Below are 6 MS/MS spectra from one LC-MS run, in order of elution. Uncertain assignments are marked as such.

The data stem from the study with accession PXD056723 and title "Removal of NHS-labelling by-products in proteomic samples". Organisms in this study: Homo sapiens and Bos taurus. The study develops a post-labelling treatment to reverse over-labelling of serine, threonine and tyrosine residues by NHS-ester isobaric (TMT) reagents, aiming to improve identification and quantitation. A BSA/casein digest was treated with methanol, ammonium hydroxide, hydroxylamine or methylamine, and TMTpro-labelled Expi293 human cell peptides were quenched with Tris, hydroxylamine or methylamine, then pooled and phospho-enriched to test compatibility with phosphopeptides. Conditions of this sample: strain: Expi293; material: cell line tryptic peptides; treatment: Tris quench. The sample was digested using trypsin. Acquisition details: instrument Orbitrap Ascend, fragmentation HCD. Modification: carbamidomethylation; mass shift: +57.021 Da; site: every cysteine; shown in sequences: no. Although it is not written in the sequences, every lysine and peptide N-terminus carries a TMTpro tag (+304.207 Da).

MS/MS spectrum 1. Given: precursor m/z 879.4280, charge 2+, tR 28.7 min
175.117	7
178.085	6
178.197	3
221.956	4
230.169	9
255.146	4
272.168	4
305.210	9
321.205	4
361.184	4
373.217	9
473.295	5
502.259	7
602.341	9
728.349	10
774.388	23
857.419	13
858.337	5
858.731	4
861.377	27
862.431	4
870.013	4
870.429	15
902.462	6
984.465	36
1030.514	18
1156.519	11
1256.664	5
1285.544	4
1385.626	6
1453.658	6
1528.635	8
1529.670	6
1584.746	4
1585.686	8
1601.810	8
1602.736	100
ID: PAEGDGAQPEETPR
Chance of being right: 0.99
PTMs: only the fixed ones
Elemental formula: C67[13C]7H117N19[15N]2O28
Termini: one end was not made by the enzyme
Assignments:
y1 175.117
y2 272.168
y3 373.217
y4 502.259
y6 728.349
y9 984.465
y11 1156.519
y12 1285.544
b2 473.295
b3 602.341
b5 774.388
b7 902.462
b8 1030.514
b11 1385.626
y2-NH3 255.146
p-H2O 2+ 870.429
whole tag 305.210

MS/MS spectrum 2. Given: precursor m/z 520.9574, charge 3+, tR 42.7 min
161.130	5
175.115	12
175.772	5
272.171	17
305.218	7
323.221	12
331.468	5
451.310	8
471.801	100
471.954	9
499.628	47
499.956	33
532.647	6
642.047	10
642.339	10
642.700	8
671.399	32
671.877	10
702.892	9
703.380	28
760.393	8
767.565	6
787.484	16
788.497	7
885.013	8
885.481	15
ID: LQELDLTGNPR with an M+1 precursor
Chance of being right: 0.60
Next best: none of these (0.40)
Assignments:
y2 272.171
y8 885.481
b4 788.497

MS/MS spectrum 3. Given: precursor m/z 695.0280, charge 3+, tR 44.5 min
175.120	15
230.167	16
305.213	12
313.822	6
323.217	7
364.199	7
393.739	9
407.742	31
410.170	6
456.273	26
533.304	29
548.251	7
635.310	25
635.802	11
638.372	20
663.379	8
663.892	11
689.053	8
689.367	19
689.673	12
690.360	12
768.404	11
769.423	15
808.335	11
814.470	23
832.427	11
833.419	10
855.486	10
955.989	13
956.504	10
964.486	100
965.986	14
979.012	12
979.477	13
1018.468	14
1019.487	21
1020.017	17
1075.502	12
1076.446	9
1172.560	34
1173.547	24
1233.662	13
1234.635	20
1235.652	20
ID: R(+28.03)GGPGGPPGPLMEQMGGR
Chance of being right: 0.35
Next best: none of these (0.65)
Assignments:
y1 175.120
y5 548.251
y7 808.335
y9 1018.468
y10 1075.502
y11 1172.560
y12 2+ 635.310
b6 814.470
b6 2+ 407.742
b7 2+ 456.273
b9 2+ 533.304
b11 2+ 638.372
b13 2+ 768.404
b14 2+ 832.427
p-NH3 3+ 689.367
whole tag 305.213

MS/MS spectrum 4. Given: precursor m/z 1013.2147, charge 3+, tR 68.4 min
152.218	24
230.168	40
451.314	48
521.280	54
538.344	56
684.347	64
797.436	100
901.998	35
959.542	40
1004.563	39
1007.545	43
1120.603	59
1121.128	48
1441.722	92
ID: TDYIPLLDVDEKTGNSESK with an M+1 precursor
Chance of being right: 0.90
PTMs: only the fixed ones
Elemental formula: C115[13C]21H221N25[15N]6O45
Assignments:
y1 451.314
y2 538.344
y15 2+ 1120.603
b2 521.280
b3 684.347
b4 797.436
b6 1007.545

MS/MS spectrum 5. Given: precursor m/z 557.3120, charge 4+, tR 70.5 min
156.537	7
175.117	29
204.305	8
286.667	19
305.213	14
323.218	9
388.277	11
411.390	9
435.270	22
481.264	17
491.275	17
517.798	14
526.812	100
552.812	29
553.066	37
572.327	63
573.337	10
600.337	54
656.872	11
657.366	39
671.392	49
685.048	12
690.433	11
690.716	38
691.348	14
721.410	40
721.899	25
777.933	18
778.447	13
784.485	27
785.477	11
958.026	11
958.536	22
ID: ADEKFNQ(+0.98)LVHFLR
Chance of being right: 0.60
Next best: ADEKFNQLVHFLR with an M+1 precursor (0.15); ADEKFN(+0.98)QLVHFLR (0.15)
Deamidation and a 13C precursor both add about 1 Da.
Assignments under the best match:
y1 175.117
y3 435.270
y4 572.327
y4 2+ 286.667
y5 671.392
y6 784.485
b2 491.275
b4 2+ 526.812
b5 2+ 600.337
b6 2+ 657.366
b7 2+ 721.899
b4-H2O 2+ 517.798
p-H2O 4+ 552.812
p-NH3 4+ 553.066
whole tag 305.213

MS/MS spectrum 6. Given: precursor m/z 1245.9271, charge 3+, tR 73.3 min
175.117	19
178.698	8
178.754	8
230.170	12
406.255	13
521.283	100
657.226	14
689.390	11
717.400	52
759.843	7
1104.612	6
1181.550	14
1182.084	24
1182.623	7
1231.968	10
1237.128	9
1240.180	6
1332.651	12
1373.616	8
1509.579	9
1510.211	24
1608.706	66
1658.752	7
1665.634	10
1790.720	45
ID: TDPVPEEGEDVAATISATETLSEEEQEELRR with an M+1 precursor
Chance of being right: 0.50
Next best: TDPVPEEGEDVAATISATETLSEEEQ(+0.98)EELRR (0.10); none of these (0.40)
Deamidation and a 13C precursor both add about 1 Da.
Assignments under the best match:
y1 175.117
b1 406.255
b2 521.283
b4 717.400
b10 1373.616
int(PEEGED) 657.226